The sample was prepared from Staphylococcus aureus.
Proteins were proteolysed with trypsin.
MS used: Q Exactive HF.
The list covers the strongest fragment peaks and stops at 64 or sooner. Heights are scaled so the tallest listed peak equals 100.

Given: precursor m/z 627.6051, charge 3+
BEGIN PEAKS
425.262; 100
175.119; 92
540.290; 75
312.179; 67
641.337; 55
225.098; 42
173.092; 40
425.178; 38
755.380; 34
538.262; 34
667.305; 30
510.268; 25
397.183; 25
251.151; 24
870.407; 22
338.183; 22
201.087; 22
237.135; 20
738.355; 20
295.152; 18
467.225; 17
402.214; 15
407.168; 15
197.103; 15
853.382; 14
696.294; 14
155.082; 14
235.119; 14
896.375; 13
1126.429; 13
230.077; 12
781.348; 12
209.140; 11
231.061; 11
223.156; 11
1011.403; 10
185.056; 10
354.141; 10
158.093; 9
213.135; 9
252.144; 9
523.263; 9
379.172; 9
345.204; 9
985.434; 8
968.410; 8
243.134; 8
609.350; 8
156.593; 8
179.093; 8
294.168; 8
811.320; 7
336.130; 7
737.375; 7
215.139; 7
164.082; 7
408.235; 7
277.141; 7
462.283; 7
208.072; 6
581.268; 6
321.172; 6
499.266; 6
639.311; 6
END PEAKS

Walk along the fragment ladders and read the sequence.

Charge 3+ and m/z 627.6051 put the neutral mass of the precursor at 1879.793 Da.

y series | from C-terminus | start H2O + H+ (19.018):
y1 175.119: +156.101 = R
y2 312.179: +137.060 = H
y3 425.262: +113.083 = L/I
y4 540.290: +115.028 = D
y5 641.337: +101.047 = T
y6 755.380: +114.043 = N
y7 870.407: +115.027 = D
y8 985.434: +115.027 = D
Going from the last y ion to the whole peptide (MH+): 895.37 = an unread stretch

b-ion series, N-terminus onward, starting at 1.007 (a proton):
b2 201.087: +200.080 = a gap consistent with A + E
b4 425.178: +224.091 = a gap consistent with H + S
b5 538.262: +113.084 = L/I
b6 667.305: +129.043 = E
b7 781.348: +114.043 = N
b8 896.375: +115.027 = D
b9 1011.403: +115.028 = D
b10 1126.429: +115.026 = D

From these steps alone: [200.080 Da][224.091 Da]LENDDDNTDLHR. Any L could be I.

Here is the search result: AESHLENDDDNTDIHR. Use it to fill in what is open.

200.080 Da is AE, whose residues add up to 200.080.
224.091 Da is SH, whose residues add up to 224.091.
Its calculated mass is 1879.793 Da, and the precursor gives 1879.793.

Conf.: 99%
Marked peaks:
mz,ion
175.119,y1
312.179,y2
156.593,y2^2
425.262,y3
213.135,y3^2
540.290,y4
641.337,y5
321.172,y5^2
755.380,y6
870.407,y7
985.434,y8
201.087,b2
425.178,b4
538.262,b5
667.305,b6
781.348,b7
896.375,b8
1011.403,b9
1126.429,b10
158.093,y1-NH3
294.168,y2-H2O
295.152,y2-NH3
408.235,y3-NH3
523.263,y4-NH3
737.375,y6-H2O
738.355,y6-NH3
853.382,y7-NH3
968.410,y8-NH3
407.168,b4-H2O
173.092,a2
397.183,a4
510.268,a5
639.311,a6
197.103,internal-SH-CO
215.139,internal-LE-CO
223.156,internal-HL-CO
225.098,internal-SH
230.077,internal-ND
231.061,internal-DD
243.134,internal-LE
251.151,internal-HL
336.130,internal-ESH-H2O
338.183,internal-SHL
354.141,internal-ESH
467.225,internal-ESHL